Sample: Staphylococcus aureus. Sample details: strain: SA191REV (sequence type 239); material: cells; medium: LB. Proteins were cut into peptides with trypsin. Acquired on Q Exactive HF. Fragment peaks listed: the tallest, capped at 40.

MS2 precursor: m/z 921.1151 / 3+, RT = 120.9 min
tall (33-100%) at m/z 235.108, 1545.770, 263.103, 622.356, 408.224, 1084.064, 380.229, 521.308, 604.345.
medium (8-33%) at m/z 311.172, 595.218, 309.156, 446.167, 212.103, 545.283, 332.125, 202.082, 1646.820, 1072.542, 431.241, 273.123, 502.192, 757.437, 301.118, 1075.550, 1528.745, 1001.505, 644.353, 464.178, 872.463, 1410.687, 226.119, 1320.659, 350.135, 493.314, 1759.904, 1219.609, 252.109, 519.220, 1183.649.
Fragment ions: [(235.108, "a2+"), (1545.770, "y13+"), (263.103, "b2+"), (622.356, "internal PPNVLT"), (408.224, "internal PPNV"), (1084.064, "y19++"), (521.308, "internal PPNVL"), (311.172, "internal PNV"), (595.218, "b5+"), (309.156, "internal PPN"), (446.167, "b4-H2O+"), (212.103, "internal PN"), (545.283, "y4+"), (332.125, "b3-H2O+"), (202.082, "internal SN"), (1646.820, "y14+"), (1072.542, "y9+"), (431.241, "y3+"), (757.437, "y6+"), (1075.550, "y19-NH3++"), (1528.745, "y13-NH3+"), (1001.505, "y8+"), (644.353, "y5+"), (464.178, "b4+"), (872.463, "y7+"), (226.119, "internal PQ"), (1320.659, "y11+"), (350.135, "b3+"), (1759.904, "y15+"), (1219.609, "y10+"), (252.109, "internal NH")]
Proposed sequence: DFSNMPPNVLTPQTFAEDIVNHFK (prob. 99%)
Mods: none
Chemical formula: C125H185N31O38S
Theoretical neutral mass: 2760.3218 Da
Share of listed intensity explained: 83%
Bonds covered: 16 of 23
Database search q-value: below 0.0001
Order taken from the database: D1-F2, P6-V9, P12-Q13, H22-K24